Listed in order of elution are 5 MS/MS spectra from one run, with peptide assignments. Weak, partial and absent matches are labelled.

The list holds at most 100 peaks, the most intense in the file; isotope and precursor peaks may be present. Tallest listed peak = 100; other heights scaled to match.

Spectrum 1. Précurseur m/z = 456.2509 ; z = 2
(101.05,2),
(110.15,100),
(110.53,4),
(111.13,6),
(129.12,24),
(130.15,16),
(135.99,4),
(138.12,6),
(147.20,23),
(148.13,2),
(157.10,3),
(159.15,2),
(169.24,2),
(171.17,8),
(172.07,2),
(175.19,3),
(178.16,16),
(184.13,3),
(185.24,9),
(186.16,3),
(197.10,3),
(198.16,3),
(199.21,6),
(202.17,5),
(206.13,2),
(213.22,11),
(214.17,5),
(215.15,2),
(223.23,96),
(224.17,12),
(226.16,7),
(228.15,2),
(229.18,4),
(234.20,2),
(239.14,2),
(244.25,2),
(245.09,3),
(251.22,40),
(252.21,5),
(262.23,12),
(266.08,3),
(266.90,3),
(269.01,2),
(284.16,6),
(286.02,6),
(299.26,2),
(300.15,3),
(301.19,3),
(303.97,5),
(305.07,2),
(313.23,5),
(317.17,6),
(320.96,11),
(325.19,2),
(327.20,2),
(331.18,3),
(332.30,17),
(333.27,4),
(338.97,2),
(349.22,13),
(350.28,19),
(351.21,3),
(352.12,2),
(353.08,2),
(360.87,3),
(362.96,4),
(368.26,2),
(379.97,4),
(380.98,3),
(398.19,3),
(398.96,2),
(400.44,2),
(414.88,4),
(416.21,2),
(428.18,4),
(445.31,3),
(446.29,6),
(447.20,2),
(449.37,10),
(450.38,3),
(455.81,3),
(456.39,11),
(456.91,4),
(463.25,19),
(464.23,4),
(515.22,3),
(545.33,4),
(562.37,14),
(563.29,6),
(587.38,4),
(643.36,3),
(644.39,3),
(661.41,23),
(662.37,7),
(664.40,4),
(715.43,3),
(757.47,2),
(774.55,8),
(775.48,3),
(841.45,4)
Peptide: HIESALNK
Probability correct: 0.55
Not ruled out: something unlisted (prob. 0.45)
Ion assignments: 147.20: y1, 445.31: y4, 661.41: y6, 774.55: y7, 251.22: b2, 129.12: y1-H2O, 643.36: y6-H2O, 449.37: b4-H2O, 223.23: a2, 450.38: b4-H2O isotope, 662.37: y6 isotope, 775.48: y7 isotope

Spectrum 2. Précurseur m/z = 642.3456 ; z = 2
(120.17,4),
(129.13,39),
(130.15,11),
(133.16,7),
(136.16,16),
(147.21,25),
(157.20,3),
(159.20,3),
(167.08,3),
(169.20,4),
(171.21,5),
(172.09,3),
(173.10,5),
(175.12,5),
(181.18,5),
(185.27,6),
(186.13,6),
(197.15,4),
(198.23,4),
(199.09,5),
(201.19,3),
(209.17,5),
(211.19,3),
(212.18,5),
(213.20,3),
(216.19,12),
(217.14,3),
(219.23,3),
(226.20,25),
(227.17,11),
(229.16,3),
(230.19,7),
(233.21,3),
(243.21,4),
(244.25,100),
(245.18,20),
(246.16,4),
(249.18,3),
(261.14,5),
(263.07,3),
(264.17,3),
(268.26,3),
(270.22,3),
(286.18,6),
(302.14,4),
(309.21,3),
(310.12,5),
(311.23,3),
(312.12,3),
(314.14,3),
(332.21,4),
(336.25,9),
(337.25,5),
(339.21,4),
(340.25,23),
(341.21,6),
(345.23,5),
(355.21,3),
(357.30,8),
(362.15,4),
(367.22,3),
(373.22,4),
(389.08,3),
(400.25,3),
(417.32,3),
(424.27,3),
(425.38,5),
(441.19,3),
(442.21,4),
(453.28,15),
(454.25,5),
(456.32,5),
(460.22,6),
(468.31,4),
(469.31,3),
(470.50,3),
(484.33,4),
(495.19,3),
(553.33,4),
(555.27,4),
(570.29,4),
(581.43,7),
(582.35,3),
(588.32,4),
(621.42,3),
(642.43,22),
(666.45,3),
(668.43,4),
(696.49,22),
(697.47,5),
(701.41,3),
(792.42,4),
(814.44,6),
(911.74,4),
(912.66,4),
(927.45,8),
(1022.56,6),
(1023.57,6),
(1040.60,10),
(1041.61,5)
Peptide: not identified

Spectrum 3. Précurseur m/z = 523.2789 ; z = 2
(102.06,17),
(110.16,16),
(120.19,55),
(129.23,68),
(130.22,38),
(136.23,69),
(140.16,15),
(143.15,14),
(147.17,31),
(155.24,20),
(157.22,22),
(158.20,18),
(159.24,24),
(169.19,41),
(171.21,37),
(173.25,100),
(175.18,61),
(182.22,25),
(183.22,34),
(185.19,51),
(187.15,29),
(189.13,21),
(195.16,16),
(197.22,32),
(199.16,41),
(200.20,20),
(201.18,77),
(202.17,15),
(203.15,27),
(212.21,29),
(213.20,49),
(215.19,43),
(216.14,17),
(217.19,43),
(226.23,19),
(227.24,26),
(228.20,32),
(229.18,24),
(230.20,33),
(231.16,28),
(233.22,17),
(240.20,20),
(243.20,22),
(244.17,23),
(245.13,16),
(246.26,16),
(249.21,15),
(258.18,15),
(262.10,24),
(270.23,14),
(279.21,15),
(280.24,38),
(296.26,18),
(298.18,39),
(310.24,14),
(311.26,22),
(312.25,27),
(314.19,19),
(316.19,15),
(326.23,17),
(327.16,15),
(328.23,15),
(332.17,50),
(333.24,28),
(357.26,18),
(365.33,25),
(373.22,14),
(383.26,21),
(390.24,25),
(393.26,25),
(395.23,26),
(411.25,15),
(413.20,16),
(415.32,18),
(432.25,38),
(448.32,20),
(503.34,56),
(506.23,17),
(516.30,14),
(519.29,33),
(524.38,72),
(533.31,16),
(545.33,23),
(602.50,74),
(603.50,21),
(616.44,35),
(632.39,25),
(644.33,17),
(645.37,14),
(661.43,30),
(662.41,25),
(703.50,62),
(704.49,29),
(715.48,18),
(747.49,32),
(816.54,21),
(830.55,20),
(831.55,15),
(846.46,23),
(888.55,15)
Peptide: none found

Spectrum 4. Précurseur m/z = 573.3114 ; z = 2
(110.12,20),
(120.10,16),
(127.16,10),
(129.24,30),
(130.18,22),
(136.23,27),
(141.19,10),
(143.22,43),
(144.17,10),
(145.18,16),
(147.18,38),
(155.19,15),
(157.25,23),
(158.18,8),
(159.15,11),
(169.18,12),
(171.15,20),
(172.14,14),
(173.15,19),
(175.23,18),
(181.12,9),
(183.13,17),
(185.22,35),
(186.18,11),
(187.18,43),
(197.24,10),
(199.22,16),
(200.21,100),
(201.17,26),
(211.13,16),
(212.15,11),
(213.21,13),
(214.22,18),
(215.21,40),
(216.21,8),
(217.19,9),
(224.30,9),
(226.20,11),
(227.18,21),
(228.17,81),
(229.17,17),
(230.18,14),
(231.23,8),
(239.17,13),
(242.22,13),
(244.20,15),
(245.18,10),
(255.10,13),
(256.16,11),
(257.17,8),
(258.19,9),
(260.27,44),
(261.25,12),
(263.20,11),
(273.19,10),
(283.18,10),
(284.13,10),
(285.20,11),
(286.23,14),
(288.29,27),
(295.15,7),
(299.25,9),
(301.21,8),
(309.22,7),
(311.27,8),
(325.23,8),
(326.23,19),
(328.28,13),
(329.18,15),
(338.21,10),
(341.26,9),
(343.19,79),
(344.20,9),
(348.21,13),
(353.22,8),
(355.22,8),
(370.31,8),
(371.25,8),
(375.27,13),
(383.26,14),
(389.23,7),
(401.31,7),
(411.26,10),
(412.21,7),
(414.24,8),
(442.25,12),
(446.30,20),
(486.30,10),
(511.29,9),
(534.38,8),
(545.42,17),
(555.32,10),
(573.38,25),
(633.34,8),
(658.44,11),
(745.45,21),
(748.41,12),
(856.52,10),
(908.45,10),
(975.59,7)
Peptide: NGTQSLVADLK
Probability correct: 0.90
Bond coverage: 8 of 10 | From protein: Protein SEC13 homolog (410030, A0A7M7GVY5)
Ion assignments: 147.18: y1, 260.27: y2, 375.27: y3, 446.30: y4, 545.42: y5, 658.44: y6, 745.45: y7, 273.19: b3, 401.31: b4, 129.24: y1-H2O, 242.22: y2-H2O, 155.19: b2-NH3, 255.10: b3-H2O, 383.26: b4-H2O

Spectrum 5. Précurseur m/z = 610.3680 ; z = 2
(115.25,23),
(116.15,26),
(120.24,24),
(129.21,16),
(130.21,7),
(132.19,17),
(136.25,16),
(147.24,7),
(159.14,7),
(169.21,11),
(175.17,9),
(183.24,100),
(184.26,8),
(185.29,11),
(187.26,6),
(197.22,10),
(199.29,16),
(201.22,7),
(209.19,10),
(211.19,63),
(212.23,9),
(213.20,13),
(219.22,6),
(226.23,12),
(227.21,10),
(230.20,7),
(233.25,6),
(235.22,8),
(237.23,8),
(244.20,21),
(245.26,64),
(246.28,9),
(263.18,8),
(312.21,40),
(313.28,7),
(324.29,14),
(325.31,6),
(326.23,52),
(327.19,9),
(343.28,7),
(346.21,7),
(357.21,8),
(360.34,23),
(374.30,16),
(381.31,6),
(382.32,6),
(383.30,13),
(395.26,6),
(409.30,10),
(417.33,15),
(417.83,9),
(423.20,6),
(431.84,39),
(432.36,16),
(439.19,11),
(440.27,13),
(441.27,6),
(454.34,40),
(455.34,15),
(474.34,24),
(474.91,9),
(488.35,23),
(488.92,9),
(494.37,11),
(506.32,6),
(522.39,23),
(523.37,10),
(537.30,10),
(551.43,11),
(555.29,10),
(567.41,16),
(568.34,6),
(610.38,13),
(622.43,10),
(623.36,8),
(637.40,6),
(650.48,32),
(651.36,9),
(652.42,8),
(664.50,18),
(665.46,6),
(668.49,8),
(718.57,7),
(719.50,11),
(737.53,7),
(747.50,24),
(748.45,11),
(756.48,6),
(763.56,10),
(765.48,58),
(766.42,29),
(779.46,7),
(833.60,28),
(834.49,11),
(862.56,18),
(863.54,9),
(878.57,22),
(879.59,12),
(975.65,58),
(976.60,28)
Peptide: none found

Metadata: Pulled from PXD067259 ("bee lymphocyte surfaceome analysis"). The sample is from Apis mellifera. Experimental condition: material: hemocytes; extract: cell-surface tryptic shaving peptides. The sample was digested using trypsin. Mass spectrometer Orbitrap Exploris 240, fragmentation HCD. MS2 resolution: low (0.5 m/z tolerance).